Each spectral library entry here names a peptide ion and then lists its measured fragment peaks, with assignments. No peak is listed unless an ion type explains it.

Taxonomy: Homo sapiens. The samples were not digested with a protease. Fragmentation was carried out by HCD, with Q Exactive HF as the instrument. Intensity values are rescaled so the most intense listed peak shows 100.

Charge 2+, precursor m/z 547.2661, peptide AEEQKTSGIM
84.045 17 imm(E-H2O)
84.082 91 imm(K-NH3)
86.097 96 imm(L/I)
101.072 11 imm(Q)
102.056 21 imm(E)
104.053 25 imm(M)
150.059 100 y1
173.092 53 a2
201.087 51 b2
240.135 8 internal-SGI-H2O
258.145 4 internal-SGI
263.143 4 y2
330.131 5 b3
359.193 4 internal-TSGI
368.194 3 internal-EQK-H2O
374.204 2 internal-KTSG
386.205 3 internal-EQK
458.189 4 b4
487.250 3 internal-EQKT
636.341 10 y6
687.331 2 b6
747.370 2 y7-NH3
764.403 4 y7
813.375 6 b8-H2O
831.386 14 b8
875.431 3 y8-H2O
893.440 8 y8
926.457 3 b9-H2O
944.473 3 b9
Estimated probability: 99%

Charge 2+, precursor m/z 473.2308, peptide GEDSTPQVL
70.066 30 imm(P)
72.082 100 imm(V)
74.061 6 imm(T)
84.045 12 imm(E-H2O)
86.097 79 imm(L/I)
101.072 11 imm(Q)
102.056 8 imm(E)
132.102 50 y1
159.077 24 a2
171.077 3 internal-ST-H2O
187.072 21 b2
189.087 2 internal-ST
198.124 5 internal-PQ-CO
203.067 2 internal-DS
213.160 3 y2-H2O
226.119 40 internal-PQ
228.134 2 internal-QV
231.171 14 y2
245.078 2 internal-ED
302.098 5 b3
325.187 13 internal-PQV
456.282 9 y4
490.179 5 b5
697.282 2 b7-H2O
715.289 2 b7
Estimated probability: 95%

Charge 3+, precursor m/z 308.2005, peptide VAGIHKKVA
72.082 100 imm(V)
84.081 13 imm(K-NH3)
86.097 39 imm(L/I)
90.056 5 y1
110.072 11 imm(H)
143.118 11 a2
171.113 4 b2
189.124 4 y2
291.690 7 y5++
317.219 2 y3
348.233 2 y6++
358.733 4 b7-H2O++
367.737 9 b7++
376.743 8 y7++
379.210 3 internal-AGIH
412.263 15 y8++
445.315 4 y4
493.326 2 internal-HKKV
582.374 3 y5
Estimated probability: 99%

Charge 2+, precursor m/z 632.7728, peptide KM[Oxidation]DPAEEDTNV
102.056 30 imm(E)
118.087 26 y1
212.140 14 b2-CH4SO
214.120 10 y2-H2O
215.103 53 y2-NH3
232.130 73 y2
276.138 16 b2
298.141 15 internal-PAE
316.151 12 y3-NH3
327.167 21 b3-CH4SO
328.115 12 internal-EDT-H2O
331.127 7 internal-DTN
333.177 9 y3
344.653 13 b6++
346.125 6 internal-EDT
356.110 12 internal-EED-H2O
374.119 7 internal-EED
391.165 68 b3
413.168 9 internal-DPAE
427.184 10 internal-PAEE
466.689 12 b8++
495.257 16 b5-CH4SO
508.204 27 b9-H2O++
517.211 39 b9++
542.212 22 internal-PAEED
559.255 80 b5
565.721 12 b10-NH3++
624.299 19 b6-CH4SO
670.286 8 b6-H2O
688.298 100 b6
753.343 19 b7-CH4SO
799.333 15 b7-H2O
817.341 63 b7
868.368 17 b8-CH4SO
914.358 11 b8-H2O
932.367 62 b8
969.416 22 b9-CH4SO
1015.408 26 b9-H2O
1033.418 33 b9
1083.463 12 b10-CH4SO
1130.431 15 b10-NH3
1147.460 19 b10
Estimated probability: 99%

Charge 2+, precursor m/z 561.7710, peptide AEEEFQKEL
84.045 12 imm(E-H2O)
84.082 16 imm(K-NH3)
86.097 34 imm(L/I)
101.072 6 imm(Q)
102.056 32 imm(E)
120.081 25 imm(F)
132.102 24 y1
173.093 100 a2
201.087 91 b2
231.098 6 internal-EE-CO
240.135 25 internal-KE-H2O
241.082 13 internal-EE-H2O
243.135 24 y2-H2O
249.124 2 internal-EF-CO
257.161 9 internal-QK
258.145 2 internal-KE
259.093 15 internal-EE
259.108 4 internal-EF-H2O
261.145 2 y2
276.135 22 internal-FQ
277.119 3 internal-EF
312.120 3 b3-H2O
330.130 13 b3
332.688 4 y5++
371.229 2 y3-H2O
386.205 3 internal-QKE
387.168 4 internal-EFQ-H2O
388.154 7 internal-EEF-H2O
389.240 34 y3
404.230 4 internal-FQK
405.178 9 internal-EFQ
406.160 5 internal-EEF
423.188 2 b7-NH3++
441.163 2 b4-H2O
459.173 8 b4
499.290 8 y4-H2O
500.271 9 y4-NH3
517.299 7 y4
533.273 12 internal-EFQK
534.219 5 internal-EEFQ
606.243 3 b5
647.340 2 y5-NH3
664.367 13 y5
734.299 4 b6
775.398 4 y6-H2O
793.411 9 y6
862.400 2 b7
904.442 7 y7-H2O
905.433 2 y7-NH3
922.454 16 y7
973.437 2 b8-H2O
991.438 6 b8
1033.479 2 y8-H2O
Estimated probability: 99%

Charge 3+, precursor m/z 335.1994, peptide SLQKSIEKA
84.045 4 imm(E-H2O)
84.081 19 imm(K-NH3)
86.097 45 imm(L/I)
90.056 5 y1
101.072 6 imm(Q)
101.108 1 imm(K)
102.056 3 imm(E)
173.129 100 a2
201.124 13 b2
218.150 14 y2
240.135 26 internal-EK-H2O
242.151 3 internal-LQ
257.161 1 internal-QK
258.145 3 internal-EK
329.182 6 b3
330.166 2 y3-NH3
338.205 2 y6++
347.193 6 y3
384.717 3 b7-H2O++
385.211 2 b7-NH3++
393.230 15 y7-H2O++
393.722 15 b7++
402.235 2 y7++
439.268 2 b4-H2O
440.250 2 b4-NH3
458.261 1 internal-KSIE
458.777 2 y8++
460.277 2 y4
529.299 2 y5-H2O
547.310 8 y5
675.404 3 y6
Estimated probability: 99%